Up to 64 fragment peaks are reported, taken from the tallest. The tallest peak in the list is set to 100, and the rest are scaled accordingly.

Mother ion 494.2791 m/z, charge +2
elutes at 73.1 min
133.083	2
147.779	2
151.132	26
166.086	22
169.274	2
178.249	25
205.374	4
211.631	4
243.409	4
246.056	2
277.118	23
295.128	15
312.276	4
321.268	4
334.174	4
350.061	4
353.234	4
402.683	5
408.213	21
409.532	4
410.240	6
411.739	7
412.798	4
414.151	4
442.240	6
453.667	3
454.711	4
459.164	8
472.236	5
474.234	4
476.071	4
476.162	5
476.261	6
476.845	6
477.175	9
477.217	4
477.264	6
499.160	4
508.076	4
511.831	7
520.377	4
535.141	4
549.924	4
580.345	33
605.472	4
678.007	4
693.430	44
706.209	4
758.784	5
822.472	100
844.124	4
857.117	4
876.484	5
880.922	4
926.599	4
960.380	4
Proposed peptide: LPAQGLIEF, almost certain, 99%
Modified residues: none; Elemental formula: C47H74N10O13; Error: -0.0 ppm; Explained intensity: 51%; Bonds covered: 4 of 8; Measured neutral mass: 986.544 Da; Residues whose order the peaks leave open: L1-Q4, G5-L6
Peak annotations:
822.472,b8
693.430,b7
580.345,b6
277.118,y2-H2O
166.086,y1
408.213,y3
295.128,y2
410.240,b4

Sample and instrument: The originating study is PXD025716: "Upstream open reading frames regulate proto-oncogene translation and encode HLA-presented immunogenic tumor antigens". Sample source (organism): Homo sapiens. The peptides were not produced by a protease digestion step. Fragmented by CID.